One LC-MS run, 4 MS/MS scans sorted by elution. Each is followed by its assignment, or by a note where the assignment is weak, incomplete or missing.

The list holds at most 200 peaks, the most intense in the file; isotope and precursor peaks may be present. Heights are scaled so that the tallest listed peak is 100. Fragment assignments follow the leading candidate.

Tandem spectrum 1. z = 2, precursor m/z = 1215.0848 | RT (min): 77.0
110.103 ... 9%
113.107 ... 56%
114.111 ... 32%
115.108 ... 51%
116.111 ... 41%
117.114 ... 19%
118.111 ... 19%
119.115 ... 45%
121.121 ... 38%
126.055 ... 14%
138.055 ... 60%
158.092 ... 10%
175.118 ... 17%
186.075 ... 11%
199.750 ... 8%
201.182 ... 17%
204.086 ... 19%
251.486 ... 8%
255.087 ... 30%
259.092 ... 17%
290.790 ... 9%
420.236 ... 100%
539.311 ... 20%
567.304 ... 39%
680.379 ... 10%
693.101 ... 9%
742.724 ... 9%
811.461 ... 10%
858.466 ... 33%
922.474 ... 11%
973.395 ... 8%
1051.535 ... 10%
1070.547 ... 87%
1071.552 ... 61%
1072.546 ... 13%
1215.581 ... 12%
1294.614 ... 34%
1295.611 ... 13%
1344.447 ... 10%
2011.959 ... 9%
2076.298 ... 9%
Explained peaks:
175.118,y1
922.474,y8
420.236,b1
567.304,b2
680.379,b3
1051.535,b6
1294.614,b9
158.092,y1-NH3
858.466,y8-CH4SO
1070.547,y10-CH4SO
539.311,a2
113.107,reporter ion
114.111,reporter ion
115.108,reporter ion
116.111,reporter ion
117.114,reporter ion
118.111,reporter ion
119.115,reporter ion
121.121,reporter ion
1071.552,y10-CH4SO M+1
1295.611,b9 M+1
Potential peptides:
1. [iTRAQ8plex]-DFLNQEGADPDSIEM[Oxidation]VATR selected as M+1 (confidence 70%)
2. [iTRAQ8plex]-DFLNQEGADP[Oxidation]DSIEMVATR selected as M+1 (confidence 20%)
The site of the modification is ambiguous.

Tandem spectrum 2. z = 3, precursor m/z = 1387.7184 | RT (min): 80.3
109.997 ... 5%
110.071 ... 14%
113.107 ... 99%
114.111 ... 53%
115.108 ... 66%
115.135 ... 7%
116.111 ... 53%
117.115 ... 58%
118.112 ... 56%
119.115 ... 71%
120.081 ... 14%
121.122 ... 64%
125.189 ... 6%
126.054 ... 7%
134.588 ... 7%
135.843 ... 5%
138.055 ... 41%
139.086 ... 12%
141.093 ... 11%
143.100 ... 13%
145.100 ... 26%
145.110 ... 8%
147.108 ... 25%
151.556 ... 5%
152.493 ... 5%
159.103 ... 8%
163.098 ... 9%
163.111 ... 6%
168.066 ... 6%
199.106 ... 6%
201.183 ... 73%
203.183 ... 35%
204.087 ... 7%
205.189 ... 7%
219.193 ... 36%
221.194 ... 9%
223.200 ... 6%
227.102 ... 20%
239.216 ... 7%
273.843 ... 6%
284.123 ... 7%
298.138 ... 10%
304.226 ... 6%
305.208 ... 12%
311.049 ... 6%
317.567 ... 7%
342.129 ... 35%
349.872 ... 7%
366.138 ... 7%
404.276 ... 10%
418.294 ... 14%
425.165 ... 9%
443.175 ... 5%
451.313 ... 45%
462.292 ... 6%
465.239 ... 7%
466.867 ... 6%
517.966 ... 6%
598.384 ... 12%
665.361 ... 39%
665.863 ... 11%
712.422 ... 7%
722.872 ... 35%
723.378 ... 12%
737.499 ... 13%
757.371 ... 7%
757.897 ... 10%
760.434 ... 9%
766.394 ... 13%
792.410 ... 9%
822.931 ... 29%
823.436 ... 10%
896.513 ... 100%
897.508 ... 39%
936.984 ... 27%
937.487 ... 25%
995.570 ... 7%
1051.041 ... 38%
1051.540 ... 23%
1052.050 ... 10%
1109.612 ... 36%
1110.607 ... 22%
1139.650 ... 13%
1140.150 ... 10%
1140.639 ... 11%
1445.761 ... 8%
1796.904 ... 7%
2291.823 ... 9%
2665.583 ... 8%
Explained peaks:
451.313,y1
598.384,y2
712.422,y3
896.513,y5
995.570,y6
1109.612,y8
737.499,b1
462.292,b3(2+)
665.361,b7(2+)
722.872,b8(2+)
766.394,b9(2+)
822.931,b10(2+)
936.984,b12(2+)
1051.041,b14(2+)
1139.650,b5-H2O
757.371,b9-H2O(2+)
199.106,internal PE-CO
227.102,internal PE
342.129,internal DPE
443.175,internal PEDT
305.208,whole tag
113.107,reporter ion
114.111,reporter ion
115.108,reporter ion
116.111,reporter ion
117.115,reporter ion
118.112,reporter ion
119.115,reporter ion
121.122,reporter ion
665.863,b7(2+) M+1
723.378,b8(2+) M+1
823.436,b10(2+) M+1
937.487,b12(2+) M+1
1051.540,b14(2+) M+1
1052.050,b14(2+) M+2
1110.607,y8 M+1
Potential peptides:
1. [iTRAQ8plex]-K[iTRAQ8plex]GEFSGDDSLLDLDPEDTVFYVGGVPSNFK[iTRAQ8plex] selected as M+1 (confidence 90%)

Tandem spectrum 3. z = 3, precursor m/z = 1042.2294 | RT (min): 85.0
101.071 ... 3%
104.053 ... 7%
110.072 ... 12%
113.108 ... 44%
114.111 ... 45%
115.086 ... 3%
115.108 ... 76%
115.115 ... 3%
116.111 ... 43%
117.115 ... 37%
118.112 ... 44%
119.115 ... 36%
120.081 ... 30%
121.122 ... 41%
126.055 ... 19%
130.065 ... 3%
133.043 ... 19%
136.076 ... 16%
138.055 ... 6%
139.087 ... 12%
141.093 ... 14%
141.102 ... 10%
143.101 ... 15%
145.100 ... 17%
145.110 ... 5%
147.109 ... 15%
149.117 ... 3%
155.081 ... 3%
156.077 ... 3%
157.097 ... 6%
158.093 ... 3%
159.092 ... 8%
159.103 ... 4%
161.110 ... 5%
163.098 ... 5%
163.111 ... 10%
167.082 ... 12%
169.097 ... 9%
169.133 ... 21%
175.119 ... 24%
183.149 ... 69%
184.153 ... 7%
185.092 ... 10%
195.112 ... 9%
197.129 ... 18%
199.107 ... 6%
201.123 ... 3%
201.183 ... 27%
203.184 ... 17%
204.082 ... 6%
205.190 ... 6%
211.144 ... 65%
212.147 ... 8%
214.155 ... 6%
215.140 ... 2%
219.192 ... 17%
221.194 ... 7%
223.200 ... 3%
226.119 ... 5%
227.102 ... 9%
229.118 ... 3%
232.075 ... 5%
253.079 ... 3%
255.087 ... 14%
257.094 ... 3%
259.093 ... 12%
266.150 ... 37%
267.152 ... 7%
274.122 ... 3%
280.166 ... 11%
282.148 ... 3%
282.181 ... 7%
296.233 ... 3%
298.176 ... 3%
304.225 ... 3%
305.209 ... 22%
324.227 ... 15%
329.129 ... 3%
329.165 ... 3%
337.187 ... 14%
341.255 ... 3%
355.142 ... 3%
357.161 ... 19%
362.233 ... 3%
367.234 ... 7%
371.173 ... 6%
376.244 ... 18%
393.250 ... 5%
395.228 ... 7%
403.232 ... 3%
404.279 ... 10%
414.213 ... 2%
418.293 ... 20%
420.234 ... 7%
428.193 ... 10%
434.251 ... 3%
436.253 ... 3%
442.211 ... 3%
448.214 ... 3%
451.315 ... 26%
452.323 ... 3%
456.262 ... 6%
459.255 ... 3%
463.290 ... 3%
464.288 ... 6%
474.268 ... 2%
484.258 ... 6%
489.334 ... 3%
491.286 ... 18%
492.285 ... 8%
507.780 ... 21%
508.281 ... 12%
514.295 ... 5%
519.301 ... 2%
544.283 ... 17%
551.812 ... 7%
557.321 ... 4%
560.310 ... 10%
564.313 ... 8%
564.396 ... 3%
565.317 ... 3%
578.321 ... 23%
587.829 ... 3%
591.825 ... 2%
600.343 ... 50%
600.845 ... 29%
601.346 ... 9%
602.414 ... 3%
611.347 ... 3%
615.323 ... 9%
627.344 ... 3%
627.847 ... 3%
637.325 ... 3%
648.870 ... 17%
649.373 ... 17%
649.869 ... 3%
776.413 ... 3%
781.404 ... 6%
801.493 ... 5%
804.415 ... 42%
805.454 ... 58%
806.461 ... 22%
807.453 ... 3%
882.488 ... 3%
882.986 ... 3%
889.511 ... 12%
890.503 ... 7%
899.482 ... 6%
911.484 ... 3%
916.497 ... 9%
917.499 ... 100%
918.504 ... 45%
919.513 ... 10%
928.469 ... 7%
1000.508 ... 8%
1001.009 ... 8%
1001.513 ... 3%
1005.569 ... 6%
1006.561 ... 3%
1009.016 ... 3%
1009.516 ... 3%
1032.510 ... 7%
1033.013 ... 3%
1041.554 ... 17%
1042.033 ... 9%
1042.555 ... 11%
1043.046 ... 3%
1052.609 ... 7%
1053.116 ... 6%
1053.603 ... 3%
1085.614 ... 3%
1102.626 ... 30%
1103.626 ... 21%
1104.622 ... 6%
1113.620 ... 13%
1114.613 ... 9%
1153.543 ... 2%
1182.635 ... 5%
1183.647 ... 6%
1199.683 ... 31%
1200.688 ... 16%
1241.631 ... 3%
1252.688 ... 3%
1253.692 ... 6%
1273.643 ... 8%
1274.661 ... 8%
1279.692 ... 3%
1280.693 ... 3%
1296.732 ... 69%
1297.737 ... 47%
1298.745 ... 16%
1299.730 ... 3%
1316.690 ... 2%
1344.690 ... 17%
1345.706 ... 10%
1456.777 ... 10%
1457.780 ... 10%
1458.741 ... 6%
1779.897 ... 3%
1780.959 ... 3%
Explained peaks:
175.119,y1
805.454,y7
403.232,y7(2+)
1005.569,y9
1102.626,y10
551.812,y10(2+)
1199.683,y11
600.343,y11(2+)
1296.732,y12
648.870,y12(2+)
1456.777,y13
890.503,y16(2+)
491.286,b1
578.321,b2
804.415,b4
917.499,b5
1113.620,b7
1273.643,b8
1344.690,b9
158.093,y1-NH3
1085.614,y10-NH3
1182.635,y11-NH3
591.825,y11-NH3(2+)
1279.692,y12-NH3
776.413,y14-H2O(2+)
560.310,b2-H2O
899.482,b5-H2O
463.290,a1
889.511,a5
1316.690,a9
280.166,internal PSI-H2O
282.181,internal API
298.176,internal PSI
324.227,internal PII
329.129,internal C[Carbamidomethyl]AP
355.142,internal C[Carbamidomethyl]PP
357.161,internal PVC[Carbamidomethyl]
371.173,internal IC[Carbamidomethyl]P
395.228,internal PPSI
428.193,internal PVC[Carbamidomethyl]A
442.211,internal C[Carbamidomethyl]API
459.255,internal IPTF
484.258,internal PIIC[Carbamidomethyl]
133.043,imm(C(cam))
159.092,imm(W)
305.209,whole tag
113.108,reporter ion
114.111,reporter ion
115.108,reporter ion
115.115,reporter ion
116.111,reporter ion
117.115,reporter ion
118.112,reporter ion
119.115,reporter ion
121.122,reporter ion
492.285,b1 M+1
600.845,y11(2+) M+1
601.346,y11(2+) M+2
649.373,y12(2+) M+1
649.869,y12(2+) M+2
806.461,y7 M+1
918.504,b5 M+1
919.513,b5 M+2
1103.626,y10 M+1
1104.622,y10 M+2
1183.647,y11-NH3 M+1
1200.688,y11 M+1
1280.693,y12-NH3 M+1
1297.737,y12 M+1
1298.745,y12 M+2
1457.780,y13 M+1
Potential peptides:
1. [iTRAQ8plex]-WSPELPVC[Carbamidomethyl]APIIC[Carbamidomethyl]PPPSIPTFATLR selected as M+1 (confidence 99%)

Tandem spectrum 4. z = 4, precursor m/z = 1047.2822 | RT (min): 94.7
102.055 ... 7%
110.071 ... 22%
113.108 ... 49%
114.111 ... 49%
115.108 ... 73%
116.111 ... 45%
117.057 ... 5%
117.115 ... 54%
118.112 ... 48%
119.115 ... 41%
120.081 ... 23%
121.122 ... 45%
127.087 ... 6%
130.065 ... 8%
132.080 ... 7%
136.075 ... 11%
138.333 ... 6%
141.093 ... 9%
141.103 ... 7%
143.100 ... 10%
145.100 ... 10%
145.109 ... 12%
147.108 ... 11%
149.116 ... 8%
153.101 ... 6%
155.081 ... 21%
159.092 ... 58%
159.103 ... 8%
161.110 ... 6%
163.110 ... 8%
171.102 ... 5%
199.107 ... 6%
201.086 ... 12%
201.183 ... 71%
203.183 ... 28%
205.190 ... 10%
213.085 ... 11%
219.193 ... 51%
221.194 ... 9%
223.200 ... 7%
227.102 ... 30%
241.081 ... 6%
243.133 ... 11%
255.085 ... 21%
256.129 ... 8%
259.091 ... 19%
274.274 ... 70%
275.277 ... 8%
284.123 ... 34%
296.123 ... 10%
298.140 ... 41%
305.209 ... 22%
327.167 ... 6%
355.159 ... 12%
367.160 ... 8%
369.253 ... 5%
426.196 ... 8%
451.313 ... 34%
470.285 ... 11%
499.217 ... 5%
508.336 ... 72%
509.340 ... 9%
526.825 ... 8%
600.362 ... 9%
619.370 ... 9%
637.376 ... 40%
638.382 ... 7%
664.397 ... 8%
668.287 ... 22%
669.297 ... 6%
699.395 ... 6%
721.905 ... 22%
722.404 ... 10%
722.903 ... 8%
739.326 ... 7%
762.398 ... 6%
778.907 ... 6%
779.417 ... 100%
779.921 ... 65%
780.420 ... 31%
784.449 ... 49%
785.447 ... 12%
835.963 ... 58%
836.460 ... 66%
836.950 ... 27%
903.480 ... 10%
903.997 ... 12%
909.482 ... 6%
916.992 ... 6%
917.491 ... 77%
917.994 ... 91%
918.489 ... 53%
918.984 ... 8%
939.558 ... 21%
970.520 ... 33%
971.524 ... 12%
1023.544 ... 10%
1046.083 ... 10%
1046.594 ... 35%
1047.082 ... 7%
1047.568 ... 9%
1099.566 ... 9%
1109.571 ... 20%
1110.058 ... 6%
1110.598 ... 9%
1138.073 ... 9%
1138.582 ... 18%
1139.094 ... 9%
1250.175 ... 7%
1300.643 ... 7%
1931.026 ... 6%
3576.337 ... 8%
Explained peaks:
451.313,y1
508.336,y2
637.376,y3
784.449,y4
970.520,y5
1099.566,y6
369.253,b1(2+)
939.558,b3
470.285,b3(2+)
526.825,b4(2+)
600.362,b5(2+)
664.397,b6(2+)
721.905,b7(2+)
779.417,b8(2+)
835.963,b9(2+)
917.491,b10(2+)
1931.026,b11
1023.544,b12(2+)
1109.571,b14(2+)
1138.073,b15(2+)
619.370,y3-H2O
762.398,y10-H2O(2+)
127.087,internal GP-CO
155.081,internal GP
199.107,internal PE-CO
201.086,internal EA
213.085,internal PD
227.102,internal PE
241.081,internal EE-H2O
243.133,internal LE
259.091,internal EE
284.123,internal GPE
298.140,internal PEA
327.167,internal TAGP
355.159,internal AGPE
102.055,imm(E)
136.075,imm(Y)
159.092,imm(W)
305.209,whole tag
113.108,reporter ion
114.111,reporter ion
115.108,reporter ion
116.111,reporter ion
117.115,reporter ion
118.112,reporter ion
119.115,reporter ion
121.122,reporter ion
509.340,y2 M+1
638.382,y3 M+1
722.404,b7(2+) M+1
722.903,b7(2+) M+2
779.921,b8(2+) M+1
780.420,b8(2+) M+2
785.447,y4 M+1
836.460,b9(2+) M+1
917.994,b10(2+) M+1
918.489,b10(2+) M+2
918.984,b10(2+) M+3
971.524,y5 M+1
1138.582,b15(2+) M+1
Potential peptides:
1. [iTRAQ8plex]-K[iTRAQ8plex]SDLFQDDLYPDTAGPEAALEAEEWFEGK[iTRAQ8plex] selected as M+2 (confidence 99%)

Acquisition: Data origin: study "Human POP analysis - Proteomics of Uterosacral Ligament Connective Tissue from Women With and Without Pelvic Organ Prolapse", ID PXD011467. Source organism: Homo sapiens. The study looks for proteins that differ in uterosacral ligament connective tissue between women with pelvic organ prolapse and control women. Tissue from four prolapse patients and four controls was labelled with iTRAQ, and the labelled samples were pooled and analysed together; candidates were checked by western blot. The sample: material: uterosacral ligament connective tissue. Digestion: trypsin. Data acquired on Q Exactive.